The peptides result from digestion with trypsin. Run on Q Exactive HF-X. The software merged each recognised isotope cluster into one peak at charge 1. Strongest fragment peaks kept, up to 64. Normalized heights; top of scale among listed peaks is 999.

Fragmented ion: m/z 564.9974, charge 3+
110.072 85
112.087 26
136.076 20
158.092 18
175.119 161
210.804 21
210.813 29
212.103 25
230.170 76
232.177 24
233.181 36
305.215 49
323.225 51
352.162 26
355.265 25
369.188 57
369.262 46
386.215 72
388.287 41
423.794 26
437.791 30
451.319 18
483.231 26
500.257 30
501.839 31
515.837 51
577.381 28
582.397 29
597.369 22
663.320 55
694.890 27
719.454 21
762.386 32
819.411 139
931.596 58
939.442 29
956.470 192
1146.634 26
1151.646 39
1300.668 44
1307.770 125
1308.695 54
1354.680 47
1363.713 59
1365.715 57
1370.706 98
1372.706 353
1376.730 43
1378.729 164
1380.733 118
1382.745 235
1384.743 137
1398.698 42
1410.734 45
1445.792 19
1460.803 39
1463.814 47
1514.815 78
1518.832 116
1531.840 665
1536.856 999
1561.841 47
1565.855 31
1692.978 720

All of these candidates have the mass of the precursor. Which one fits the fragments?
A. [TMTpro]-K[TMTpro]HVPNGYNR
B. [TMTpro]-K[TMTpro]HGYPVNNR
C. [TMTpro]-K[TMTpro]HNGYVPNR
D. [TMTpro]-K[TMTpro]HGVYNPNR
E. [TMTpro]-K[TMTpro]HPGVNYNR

[TMTpro]-K[TMTpro]HGVYNPNR, candidate D.

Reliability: 99%
Fragment matches: [(1692.978, "parent"), (956.470, "y8"), (175.119, "y1"), (819.411, "y7"), (1307.770, "b6"), (110.072, "imm(H)"), (386.215, "y3"), (931.596, "b3"), (369.188, "y3-NH3"), (663.320, "y5"), (515.837, "b4^2+"), (305.215, "tag ion"), (369.262, "b1^2+"), (762.386, "y6"), (437.791, "b2^2+"), (500.257, "y4"), (939.442, "y8-NH3"), (483.231, "y4-NH3"), (112.087, "imm(R-NH3)"), (597.369, "b5^2+"), (136.076, "imm(Y)"), (158.092, "y1-NH3")]